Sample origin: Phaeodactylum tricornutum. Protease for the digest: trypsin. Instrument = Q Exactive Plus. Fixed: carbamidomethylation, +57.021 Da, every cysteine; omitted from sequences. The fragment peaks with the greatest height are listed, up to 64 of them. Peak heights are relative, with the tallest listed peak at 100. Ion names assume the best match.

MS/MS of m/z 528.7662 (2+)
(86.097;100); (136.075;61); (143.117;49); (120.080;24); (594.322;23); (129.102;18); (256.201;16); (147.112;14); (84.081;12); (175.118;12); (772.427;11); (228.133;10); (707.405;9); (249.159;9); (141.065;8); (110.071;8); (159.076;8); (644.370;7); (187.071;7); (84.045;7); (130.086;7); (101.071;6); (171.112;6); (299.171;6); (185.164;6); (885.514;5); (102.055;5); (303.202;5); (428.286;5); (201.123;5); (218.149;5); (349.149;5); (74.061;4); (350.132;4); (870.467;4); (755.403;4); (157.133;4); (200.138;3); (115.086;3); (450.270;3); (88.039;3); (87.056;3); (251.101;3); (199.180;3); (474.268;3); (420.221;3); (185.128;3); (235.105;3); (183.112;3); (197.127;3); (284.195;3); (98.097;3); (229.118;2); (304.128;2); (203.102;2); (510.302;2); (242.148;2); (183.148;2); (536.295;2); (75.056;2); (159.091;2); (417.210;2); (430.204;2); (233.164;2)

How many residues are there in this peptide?
The peptide is 10 residues long.

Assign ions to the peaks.
m/z 147.112: y1 +K
m/z 303.202: y3 +GV
m/z 450.270: y4 +F
m/z 594.322: y6 +GS
m/z 707.405: y7 +I
m/z 870.467: y8 +Y
m/z 187.071: b2 +AD
m/z 350.132: b3 +Y
m/z 129.102: y1-H2O
m/z 130.086: y1-NH3
m/z 159.076: a2
m/z 143.117: int IG-CO
m/z 171.112: int IG
m/z 235.105: int SF
m/z 349.149: int GSFG
m/z 84.081: imm(K-NH3)
m/z 86.097: imm(L/I)
m/z 88.039: imm(D)
m/z 120.080: imm(F)
m/z 136.075: imm(Y)

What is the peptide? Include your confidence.
ADYIGSFGVK
Reliability: 90%